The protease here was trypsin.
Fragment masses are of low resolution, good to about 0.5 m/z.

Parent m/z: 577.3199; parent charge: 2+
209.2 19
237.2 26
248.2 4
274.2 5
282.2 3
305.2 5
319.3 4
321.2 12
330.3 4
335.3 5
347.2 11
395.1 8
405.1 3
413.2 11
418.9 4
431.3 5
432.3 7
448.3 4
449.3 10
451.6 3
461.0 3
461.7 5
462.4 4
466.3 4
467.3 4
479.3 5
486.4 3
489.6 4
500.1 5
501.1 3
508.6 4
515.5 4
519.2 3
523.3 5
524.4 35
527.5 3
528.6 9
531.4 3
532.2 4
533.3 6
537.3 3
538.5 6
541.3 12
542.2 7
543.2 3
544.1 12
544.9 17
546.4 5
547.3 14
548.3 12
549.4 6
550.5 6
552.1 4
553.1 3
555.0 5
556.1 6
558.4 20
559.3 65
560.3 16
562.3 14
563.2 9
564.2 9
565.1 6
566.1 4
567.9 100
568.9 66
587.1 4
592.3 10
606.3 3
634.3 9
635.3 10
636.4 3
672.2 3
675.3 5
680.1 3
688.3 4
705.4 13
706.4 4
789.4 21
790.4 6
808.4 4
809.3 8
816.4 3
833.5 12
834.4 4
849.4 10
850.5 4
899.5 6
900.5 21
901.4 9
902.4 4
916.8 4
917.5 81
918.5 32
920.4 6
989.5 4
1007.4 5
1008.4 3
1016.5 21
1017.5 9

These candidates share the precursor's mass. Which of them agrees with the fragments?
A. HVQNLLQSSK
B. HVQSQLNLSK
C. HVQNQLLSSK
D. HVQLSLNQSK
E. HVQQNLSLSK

A, which is HVQNLLQSSK.

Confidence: confident, 99%
Marked peaks: y3 at 321.2; y4 at 449.3; y5 at 562.3; y6 at 675.3; y7 at 789.4; y8 at 917.5; y9 at 1016.5; b2 at 237.2; b4 at 479.3; b5 at 592.3; b6 at 705.4; b7 at 833.5; b9 at 1007.4; y8-H2O at 899.5; y8-NH3 at 900.5; b3-H2O at 347.2; b6-NH3 at 688.3; b7-NH3 at 816.4; b9-H2O at 989.5; a2 at 209.2; precursor-H2O^2 at 567.9; b6 M+1 at 706.4; y7 M+1 at 790.4; b7 M+1 at 834.4; y8-NH3 M+1 at 901.4; y8 M+1 at 918.5; b9 M+1 at 1008.4; y9 M+1 at 1017.5